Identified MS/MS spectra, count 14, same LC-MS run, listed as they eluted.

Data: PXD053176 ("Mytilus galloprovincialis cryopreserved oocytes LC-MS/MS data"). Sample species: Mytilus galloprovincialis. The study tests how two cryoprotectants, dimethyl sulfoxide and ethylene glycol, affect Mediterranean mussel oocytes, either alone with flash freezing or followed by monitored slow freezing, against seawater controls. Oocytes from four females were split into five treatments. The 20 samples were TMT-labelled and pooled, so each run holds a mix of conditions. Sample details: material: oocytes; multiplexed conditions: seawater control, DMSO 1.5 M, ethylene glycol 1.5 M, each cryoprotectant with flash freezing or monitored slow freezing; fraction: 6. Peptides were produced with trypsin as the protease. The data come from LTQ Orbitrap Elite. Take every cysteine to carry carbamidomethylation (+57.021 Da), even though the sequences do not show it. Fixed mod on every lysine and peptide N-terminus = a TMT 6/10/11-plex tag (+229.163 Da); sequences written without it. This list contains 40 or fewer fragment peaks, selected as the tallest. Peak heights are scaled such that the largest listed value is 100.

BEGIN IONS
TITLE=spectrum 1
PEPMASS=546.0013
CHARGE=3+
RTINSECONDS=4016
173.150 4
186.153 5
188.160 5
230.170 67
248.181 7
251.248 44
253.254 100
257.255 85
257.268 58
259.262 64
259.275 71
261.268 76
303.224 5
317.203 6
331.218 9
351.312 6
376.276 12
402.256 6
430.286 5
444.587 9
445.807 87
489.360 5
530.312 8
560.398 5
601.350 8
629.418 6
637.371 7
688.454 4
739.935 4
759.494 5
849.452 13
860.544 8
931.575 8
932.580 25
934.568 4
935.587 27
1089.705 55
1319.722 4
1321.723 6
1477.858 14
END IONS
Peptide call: SIKPDSSSK
Certainty: very likely
Could also be: -
Fragment ions: 230.170 intact tag, 317.203 b1, 376.276 y1, 430.286 b2, 637.371 y4, 849.452 y6

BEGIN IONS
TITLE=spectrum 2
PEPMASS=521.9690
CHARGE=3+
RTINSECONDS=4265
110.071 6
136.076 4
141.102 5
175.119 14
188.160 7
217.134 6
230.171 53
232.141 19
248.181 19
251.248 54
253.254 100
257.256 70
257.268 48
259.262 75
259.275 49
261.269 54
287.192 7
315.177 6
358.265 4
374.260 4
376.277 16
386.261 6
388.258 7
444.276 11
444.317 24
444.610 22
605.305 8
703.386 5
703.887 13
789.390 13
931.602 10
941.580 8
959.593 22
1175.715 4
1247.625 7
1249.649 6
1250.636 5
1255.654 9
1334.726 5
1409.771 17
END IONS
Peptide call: SKTPSPFEGR
Certainty: very likely
Could also be: -
Fragment ions: 175.119 y1, 230.171 intact tag, 232.141 y2, 388.258 b3++, 605.305 y5, 789.390 y7, 931.602 a5, 941.580 b5-H2O, 959.593 b5

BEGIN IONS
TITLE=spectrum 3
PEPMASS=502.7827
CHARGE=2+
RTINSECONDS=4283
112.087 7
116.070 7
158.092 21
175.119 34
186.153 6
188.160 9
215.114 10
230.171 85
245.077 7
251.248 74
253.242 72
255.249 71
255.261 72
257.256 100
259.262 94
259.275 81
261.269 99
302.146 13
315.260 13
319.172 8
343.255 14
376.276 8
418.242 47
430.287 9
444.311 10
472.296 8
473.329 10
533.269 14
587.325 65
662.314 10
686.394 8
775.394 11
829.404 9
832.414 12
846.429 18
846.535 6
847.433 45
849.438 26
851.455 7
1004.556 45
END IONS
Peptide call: LEDVSGR
Certainty: near certain
Could also be: -
Fragment ions: 112.087 imm(R-NH3), 158.092 y1-NH3, 175.119 y1, 215.114 y2-NH3, 230.171 intact tag, 302.146 y3-NH3, 315.260 a1, 319.172 y3, 343.255 b1, 418.242 y4, 472.296 b2, 533.269 y5, 587.325 b3, 662.314 y6, 686.394 b4, 1004.556 precursor

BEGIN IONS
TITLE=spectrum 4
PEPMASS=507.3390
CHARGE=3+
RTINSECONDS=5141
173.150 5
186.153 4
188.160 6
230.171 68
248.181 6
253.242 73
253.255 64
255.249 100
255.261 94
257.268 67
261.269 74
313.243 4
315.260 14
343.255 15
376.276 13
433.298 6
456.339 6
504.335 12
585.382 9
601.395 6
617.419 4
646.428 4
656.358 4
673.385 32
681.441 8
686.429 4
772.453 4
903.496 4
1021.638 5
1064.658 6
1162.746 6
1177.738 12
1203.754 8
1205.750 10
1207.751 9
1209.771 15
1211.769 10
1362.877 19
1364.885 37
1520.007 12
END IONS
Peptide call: LLETTKK
Certainty: very likely
Could also be: -
Fragment ions: 230.171 intact tag, 315.260 a1, 343.255 b1, 376.276 y1, 456.339 b2, 585.382 b3, 686.429 b4, 1520.007 precursor

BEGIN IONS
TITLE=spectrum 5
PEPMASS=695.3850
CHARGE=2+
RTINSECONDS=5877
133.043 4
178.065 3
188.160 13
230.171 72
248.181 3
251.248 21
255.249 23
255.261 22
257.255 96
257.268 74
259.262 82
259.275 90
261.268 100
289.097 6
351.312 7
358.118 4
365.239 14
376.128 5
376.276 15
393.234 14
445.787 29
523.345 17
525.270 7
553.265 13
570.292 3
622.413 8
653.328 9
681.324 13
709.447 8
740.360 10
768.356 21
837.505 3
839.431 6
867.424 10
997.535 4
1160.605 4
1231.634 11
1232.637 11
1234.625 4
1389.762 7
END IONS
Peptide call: YCQSVFK
Certainty: near certain
Could also be: -
Fragment ions: 133.043 imm(C(cam)), 230.171 intact tag, 365.239 a1, 376.276 y1, 393.234 b1, 523.345 y2, 525.270 a2, 553.265 b2, 622.413 y3, 653.328 a3, 681.324 b3, 709.447 y4, 740.360 a4, 768.356 b4, 837.505 y5, 839.431 a5, 867.424 b5, 997.535 y6, 1389.762 precursor

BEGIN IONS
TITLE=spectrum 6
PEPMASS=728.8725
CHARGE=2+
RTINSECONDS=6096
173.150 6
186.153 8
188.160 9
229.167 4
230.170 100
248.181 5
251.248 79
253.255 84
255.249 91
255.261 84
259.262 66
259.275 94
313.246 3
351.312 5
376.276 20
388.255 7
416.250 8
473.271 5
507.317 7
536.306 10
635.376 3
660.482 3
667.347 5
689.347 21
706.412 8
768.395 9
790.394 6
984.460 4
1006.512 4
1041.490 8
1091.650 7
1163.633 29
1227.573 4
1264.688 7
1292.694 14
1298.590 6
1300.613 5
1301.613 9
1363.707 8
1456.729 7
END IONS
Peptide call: WGTDTMCK
Certainty: very likely
Could also be: -
Fragment ions: 230.170 intact tag, 376.276 y1, 388.255 a1, 416.250 b1, 473.271 b2, 536.306 y2, 667.347 y3, 689.347 b4, 768.395 y4, 790.394 b5, 1041.490 y7, 1456.729 precursor

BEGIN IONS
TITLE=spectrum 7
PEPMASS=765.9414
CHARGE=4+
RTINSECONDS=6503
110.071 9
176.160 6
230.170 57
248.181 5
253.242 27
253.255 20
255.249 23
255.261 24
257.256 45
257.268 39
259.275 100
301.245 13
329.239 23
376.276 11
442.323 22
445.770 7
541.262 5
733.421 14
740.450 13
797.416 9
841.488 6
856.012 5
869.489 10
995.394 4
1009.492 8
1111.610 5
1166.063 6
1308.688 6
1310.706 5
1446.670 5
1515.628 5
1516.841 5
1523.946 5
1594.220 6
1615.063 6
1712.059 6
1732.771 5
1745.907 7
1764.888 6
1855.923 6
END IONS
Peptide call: VLPSNEIEPEKKPDFCNK
Certainty: very likely
Could also be: -
Fragment ions: 230.170 intact tag, 301.245 a1, 329.239 b1, 376.276 y1, 442.323 b2, 740.450 b5, 797.416 y4, 869.489 b6, 1009.492 y6, 1111.610 b8

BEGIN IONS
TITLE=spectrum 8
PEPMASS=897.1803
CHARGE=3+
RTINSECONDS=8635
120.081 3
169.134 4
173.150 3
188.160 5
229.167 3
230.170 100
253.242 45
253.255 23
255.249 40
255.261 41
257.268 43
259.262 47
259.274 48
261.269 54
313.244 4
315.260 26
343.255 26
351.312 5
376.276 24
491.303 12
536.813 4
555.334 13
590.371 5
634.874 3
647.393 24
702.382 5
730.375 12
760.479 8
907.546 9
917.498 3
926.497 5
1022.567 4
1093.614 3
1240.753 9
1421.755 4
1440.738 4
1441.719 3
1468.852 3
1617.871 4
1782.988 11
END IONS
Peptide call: LPDCKPVLSQADFIGVDK
Certainty: near certain
Could also be: -
Fragment ions: 120.081 imm(F), 230.170 intact tag, 315.260 a1, 343.255 b1, 376.276 y1, 491.303 y2, 536.813 b5++, 555.334 b3, 590.371 y3, 634.874 b7++, 647.393 y4, 702.382 y11-H2O++, 730.375 int(PDCK), 760.479 y5, 907.546 y6, 926.497 int(PDCKPV), 1022.567 y7, 1093.614 y8, 1468.852 b9, 1782.988 b12

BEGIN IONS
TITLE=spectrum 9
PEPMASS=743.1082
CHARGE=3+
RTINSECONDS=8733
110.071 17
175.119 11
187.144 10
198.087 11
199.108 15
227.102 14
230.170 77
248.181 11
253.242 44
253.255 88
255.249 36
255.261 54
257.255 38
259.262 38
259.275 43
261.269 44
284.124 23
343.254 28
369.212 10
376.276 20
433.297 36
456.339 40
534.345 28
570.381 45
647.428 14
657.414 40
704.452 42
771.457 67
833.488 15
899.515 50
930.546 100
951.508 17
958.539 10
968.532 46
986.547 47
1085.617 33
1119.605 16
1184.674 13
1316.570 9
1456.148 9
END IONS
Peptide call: ILNSNQSVVIPEGLTGK
Certainty: near certain
Could also be: -
Fragment ions: 199.108 int(PE-CO), 227.102 int(PE), 230.170 intact tag, 284.124 int(PEG), 343.254 b1, 376.276 y1, 433.297 y2, 456.339 b2, 534.345 y3, 570.381 b3, 647.428 y4, 657.414 b4, 704.452 y5, 771.457 b5, 833.488 y6, 899.515 b6, 930.546 y7, 968.532 b7-H2O, 986.547 b7, 1085.617 b8, 1184.674 b9

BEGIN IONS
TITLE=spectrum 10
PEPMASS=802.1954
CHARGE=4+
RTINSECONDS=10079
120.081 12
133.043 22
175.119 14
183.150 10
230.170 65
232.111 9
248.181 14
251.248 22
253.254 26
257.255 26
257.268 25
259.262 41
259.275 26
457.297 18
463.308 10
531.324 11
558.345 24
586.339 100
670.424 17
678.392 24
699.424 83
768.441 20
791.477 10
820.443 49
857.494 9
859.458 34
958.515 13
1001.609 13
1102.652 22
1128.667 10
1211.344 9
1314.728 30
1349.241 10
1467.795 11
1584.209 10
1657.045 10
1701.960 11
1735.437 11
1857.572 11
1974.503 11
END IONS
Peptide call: LNEICVSTSDSVKPDTPLLFSGLVR
Certainty: near certain
Could also be: -
Fragment ions: 120.081 imm(F), 133.043 imm(C(cam)), 175.119 y1, 230.170 intact tag, 457.297 b2, 531.324 y5, 558.345 a3, 586.339 b3, 678.392 y6, 699.424 b4, 791.477 y7, 859.458 b5, 958.515 b6, 1001.609 y9, 1102.652 y10, 1314.728 y12

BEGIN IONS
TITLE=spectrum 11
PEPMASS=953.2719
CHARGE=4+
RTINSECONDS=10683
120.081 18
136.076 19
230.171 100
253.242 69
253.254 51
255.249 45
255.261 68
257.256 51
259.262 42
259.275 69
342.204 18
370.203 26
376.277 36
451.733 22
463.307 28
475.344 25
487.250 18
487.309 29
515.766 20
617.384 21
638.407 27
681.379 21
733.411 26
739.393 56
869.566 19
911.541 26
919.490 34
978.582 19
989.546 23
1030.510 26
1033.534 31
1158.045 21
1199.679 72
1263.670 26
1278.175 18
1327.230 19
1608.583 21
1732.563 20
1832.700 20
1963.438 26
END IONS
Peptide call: SLGHDYAGSATFELIDILGKPIGDTVAM(+15.99)SK
Certainty: very likely
Could also be: -
Fragment ions: 120.081 imm(F), 136.076 imm(Y), 230.171 intact tag, 342.204 int(LID), 370.203 b5++, 376.277 y1, 451.733 b6++, 463.307 y2, 487.250 b7++, 487.309 b3, 515.766 b8++, 617.384 y4-CH4SO, 681.379 y4, 739.393 b5, 989.546 y8-CH4SO, 1030.510 b8, 1199.679 y10-CH4SO, 1263.670 y10

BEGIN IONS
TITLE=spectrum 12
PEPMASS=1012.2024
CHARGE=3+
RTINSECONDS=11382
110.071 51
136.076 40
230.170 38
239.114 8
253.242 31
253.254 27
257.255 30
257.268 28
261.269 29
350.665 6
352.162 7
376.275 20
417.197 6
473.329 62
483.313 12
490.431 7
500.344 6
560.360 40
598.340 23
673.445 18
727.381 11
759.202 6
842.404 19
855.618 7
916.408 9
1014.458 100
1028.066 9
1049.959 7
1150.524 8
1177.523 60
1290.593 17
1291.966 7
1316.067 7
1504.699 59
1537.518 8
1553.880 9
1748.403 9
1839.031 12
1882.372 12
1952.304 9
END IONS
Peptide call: GPVDEDGDYIVDHTIVMYLISPK
Certainty: near certain
Could also be: -
Fragment ions: 110.071 imm(H), 136.076 imm(Y), 230.170 intact tag, 239.114 int(HT), 352.162 int(VDH), 376.275 y1, 473.329 y2, 483.313 b3, 560.360 y3, 598.340 b4, 673.445 y4, 727.381 b5, 842.404 b6, 1014.458 b8, 1177.523 b9, 1290.593 b10, 1504.699 b12

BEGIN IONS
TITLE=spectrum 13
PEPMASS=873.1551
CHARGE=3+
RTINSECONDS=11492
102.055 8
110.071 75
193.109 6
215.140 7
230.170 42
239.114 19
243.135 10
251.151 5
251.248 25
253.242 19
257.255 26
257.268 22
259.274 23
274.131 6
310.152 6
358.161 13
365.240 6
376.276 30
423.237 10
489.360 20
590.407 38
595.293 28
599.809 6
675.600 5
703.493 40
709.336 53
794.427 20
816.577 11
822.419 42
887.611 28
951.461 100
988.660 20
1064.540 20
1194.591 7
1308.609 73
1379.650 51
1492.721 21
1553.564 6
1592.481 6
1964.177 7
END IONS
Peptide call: YSDNLELEDAIHTAILTLK
Certainty: near certain
Could also be: -
Fragment ions: 102.055 imm(E), 110.071 imm(H), 215.140 int(LT), 230.170 intact tag, 239.114 int(HT), 243.135 int(LE), 251.151 int(IH), 310.152 int(HTA), 358.161 int(LED), 365.240 a1, 376.276 y1, 423.237 int(AIHT), 489.360 y2, 590.407 y3, 595.293 b3, 703.493 y4, 709.336 b4, 794.427 a5, 816.577 y5, 822.419 b5, 887.611 y6, 951.461 b6, 988.660 y7, 1064.540 b7, 1308.609 b9, 1379.650 b10

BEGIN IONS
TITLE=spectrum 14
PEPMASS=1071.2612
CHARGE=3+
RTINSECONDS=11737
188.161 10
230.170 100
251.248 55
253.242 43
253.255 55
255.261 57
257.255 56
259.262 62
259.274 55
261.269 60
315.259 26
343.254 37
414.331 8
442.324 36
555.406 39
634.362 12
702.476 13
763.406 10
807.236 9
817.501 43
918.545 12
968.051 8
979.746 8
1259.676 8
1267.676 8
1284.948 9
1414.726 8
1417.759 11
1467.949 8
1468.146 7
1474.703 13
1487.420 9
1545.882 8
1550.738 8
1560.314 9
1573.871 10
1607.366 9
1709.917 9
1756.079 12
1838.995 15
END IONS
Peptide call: IVLFDTLLEDYSPLNKEEEEK
Certainty: very likely
Could also be: -
Fragment ions: 230.170 intact tag, 315.259 a1, 343.254 b1, 414.331 a2, 442.324 b2, 555.406 b3, 634.362 y3, 702.476 b4, 763.406 y4, 817.501 b5, 918.545 b6, 1573.871 y9